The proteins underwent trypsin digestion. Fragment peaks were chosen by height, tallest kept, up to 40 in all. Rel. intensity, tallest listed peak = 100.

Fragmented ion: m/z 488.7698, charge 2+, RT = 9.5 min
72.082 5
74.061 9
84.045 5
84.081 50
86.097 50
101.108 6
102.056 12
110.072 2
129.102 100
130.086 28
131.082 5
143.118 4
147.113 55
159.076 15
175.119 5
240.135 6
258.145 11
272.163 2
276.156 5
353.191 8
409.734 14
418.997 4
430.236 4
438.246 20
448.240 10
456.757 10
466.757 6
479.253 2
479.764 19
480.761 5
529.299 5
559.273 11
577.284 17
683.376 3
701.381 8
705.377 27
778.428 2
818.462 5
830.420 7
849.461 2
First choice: TGIKETAEK
How sure: almost certain, 99%
PTMs: none; Cleavages seen: 7 of 8; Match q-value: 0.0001; Neutral mass: 975.525 Da; Stretches of unproven order: T6-A7
Peak identities: 74.061 a1; 84.045 imm. E-H2O; 84.081 imm. K-NH3; 86.097 imm. L/I; 101.108 imm. K; 102.056 imm. E; 129.102 y1-H2O; 130.086 y1-NH3; 131.082 a2; 147.113 y1; 159.076 b2; 258.145 y2-H2O; 272.163 b3; 276.156 y2; 353.191 y6²⁺; 409.734 y7²⁺; 438.246 y8²⁺; 448.240 y4; 479.764 p-H2O²⁺; 529.299 b5; 559.273 y5-H2O; 577.284 y5; 683.376 b7-H2O; 701.381 b7; 705.377 y6; 818.462 y7; 830.420 b8